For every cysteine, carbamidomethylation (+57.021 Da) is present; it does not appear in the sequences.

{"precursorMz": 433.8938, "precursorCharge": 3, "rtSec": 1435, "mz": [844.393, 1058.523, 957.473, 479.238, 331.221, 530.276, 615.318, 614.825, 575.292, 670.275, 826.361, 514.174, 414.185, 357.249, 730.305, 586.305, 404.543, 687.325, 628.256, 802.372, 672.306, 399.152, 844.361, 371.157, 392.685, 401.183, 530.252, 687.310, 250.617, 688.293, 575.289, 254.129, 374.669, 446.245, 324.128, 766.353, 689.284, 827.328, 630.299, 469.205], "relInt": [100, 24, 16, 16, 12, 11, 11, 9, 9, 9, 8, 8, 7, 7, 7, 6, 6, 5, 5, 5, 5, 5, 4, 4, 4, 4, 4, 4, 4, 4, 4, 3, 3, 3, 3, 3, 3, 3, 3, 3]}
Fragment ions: 331.221 is y2, 399.152 is int PGDE, 414.185 is y7-17^2+, 446.245 is y3, 479.238 is y8^2+, 514.174 is int PGDED, 575.289 is y4, 586.305 is y10^2+, 614.825 is y11^2+, 670.275 is int PGDEDR, 672.306 is y5-18, 730.305 is y6-17, 844.393 is y7, 957.473 is y8, 1058.523 is y9
Top hit: AGLTLPGDEDRR
Confidence: secure
Other candidates: n/a
Molecular formula: C53H90N18O20; Calculated monoisotopic mass: 1298.6579 Da; Error: +1.3 ppm; Intensity explained: 65%; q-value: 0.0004; Protein match: 2-oxoglutarate dehydrogenase E1 component (sucA, A0A0H3C4B5); Location: 575-586; Species: Caulobacter vibrioides; Precursor neutral mass: 1298.660 Da; Cleavage: one end was not made by the enzyme; Residues the ladder does not order: P6-D8

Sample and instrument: Sample origin: Caulobacter vibrioides NA1000. Sample conditions: strain: NA1000; medium: PYE. Protein cleavage by trypsin. Mass spectrometer used: timsTOF Pro.